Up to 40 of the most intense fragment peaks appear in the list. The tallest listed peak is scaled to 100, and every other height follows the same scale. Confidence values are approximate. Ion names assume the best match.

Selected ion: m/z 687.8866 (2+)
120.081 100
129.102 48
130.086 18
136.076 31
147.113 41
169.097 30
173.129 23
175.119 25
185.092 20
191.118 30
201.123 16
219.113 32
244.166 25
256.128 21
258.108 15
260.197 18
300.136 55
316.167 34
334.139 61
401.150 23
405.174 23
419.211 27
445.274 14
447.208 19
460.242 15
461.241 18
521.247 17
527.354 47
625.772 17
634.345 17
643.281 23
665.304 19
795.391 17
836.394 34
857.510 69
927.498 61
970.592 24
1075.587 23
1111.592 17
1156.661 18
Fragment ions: 120.081 imm. F; 129.102 y1-H2O; 130.086 y1-NH3; 147.113 y1; 191.118 a2; 219.113 b2; 258.108 int. ADA; 334.139 b3; 405.174 b4; 445.274 y4; 857.510 y8; 970.592 y9; 1111.592 b11-H2O; 1156.661 y11
Likeliest peptide: FADALGLELAQVK
Confidence: very strong, 99%
Modifications: none
Molecular formula: C63H103N15O19
Monoisotopic mass: 1373.7555 Da
Mass error: +2.3 ppm
Bond coverage: 6 of 12
Protein match: Protein phosphatase 1 regulatory subunit 3D (PPP1R3D, O95685)
Protein positions: 105-117
Precursor neutral mass: 1373.759 Da
Stretches of unproven order: F1-A2, G6-L9, A10-V12

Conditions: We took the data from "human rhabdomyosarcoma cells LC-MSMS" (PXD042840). Sample origin: Homo sapiens. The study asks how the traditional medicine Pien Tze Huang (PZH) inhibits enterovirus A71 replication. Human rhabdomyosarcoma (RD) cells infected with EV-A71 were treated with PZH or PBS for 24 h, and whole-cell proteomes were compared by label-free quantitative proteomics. Cleavage enzyme: trypsin. Instrument = Q Exactive HF; fragmentation = HCD.